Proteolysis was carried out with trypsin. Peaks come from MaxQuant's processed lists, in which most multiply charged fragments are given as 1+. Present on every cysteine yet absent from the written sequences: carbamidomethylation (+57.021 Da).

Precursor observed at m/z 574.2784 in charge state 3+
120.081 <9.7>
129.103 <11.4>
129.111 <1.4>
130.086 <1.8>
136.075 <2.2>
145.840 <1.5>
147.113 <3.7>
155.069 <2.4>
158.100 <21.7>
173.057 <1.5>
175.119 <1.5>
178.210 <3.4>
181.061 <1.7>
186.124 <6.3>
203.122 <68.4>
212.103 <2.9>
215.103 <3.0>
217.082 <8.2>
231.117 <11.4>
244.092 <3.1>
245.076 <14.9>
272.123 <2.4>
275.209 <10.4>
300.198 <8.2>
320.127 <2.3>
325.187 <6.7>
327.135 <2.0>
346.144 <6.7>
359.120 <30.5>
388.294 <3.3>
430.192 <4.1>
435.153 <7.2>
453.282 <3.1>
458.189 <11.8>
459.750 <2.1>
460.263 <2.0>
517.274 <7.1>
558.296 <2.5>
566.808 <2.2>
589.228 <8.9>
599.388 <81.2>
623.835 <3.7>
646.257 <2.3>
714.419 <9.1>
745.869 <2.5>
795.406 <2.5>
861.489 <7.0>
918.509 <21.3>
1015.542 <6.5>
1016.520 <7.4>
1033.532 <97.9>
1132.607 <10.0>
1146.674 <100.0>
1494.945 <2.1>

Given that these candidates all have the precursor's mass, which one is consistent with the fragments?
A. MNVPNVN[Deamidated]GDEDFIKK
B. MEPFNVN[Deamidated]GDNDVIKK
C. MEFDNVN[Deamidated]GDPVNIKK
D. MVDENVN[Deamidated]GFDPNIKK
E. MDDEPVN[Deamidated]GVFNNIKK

D, namely MVDENVN[Deamidated]GFDPNIKK. b and y ions matched: 4 for A, 4 for B, 4 for C, 19 for D and 5 for E.

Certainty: 99%
What each peak is: 120.081 [imm(F)] | 129.103 [y1-H2O+] | 130.086 [y1-NH3+] | 147.113 [y1+] | 173.057 [internal-N[Deamidated]G] | 203.122 [a2+] | 212.103 [internal-PN] | 215.103 [internal-VD] | 217.082 [internal-DE-CO] | 231.117 [b2+] | 244.092 [internal-EN] | 245.076 [internal-DE] | 272.123 [internal-VN[Deamidated]G] | 275.209 [y2+] | 300.198 [y5++] | 320.127 [internal-N[Deamidated]GF] | 325.187 [internal-PNI] | 346.144 [b3+] | 359.120 [internal-DEN] | 388.294 [y3+] | 435.153 [internal-N[Deamidated]GFD] | 453.282 [internal-PNIK] | 458.189 [internal-VDEN] | 459.750 [y8++] | 517.274 [y9++] | 558.296 [y10-NH3++] | 566.808 [y10++] | 589.228 [b5+] | 599.388 [y5+] | 623.835 [y11++] | 714.419 [y6+] | 745.869 [y13++] | 795.406 [y14++] | 861.489 [y7+] | 918.509 [y8+] | 1015.542 [y9-H2O+] | 1016.520 [y9-NH3+] | 1033.532 [y9+] | 1132.607 [y10+]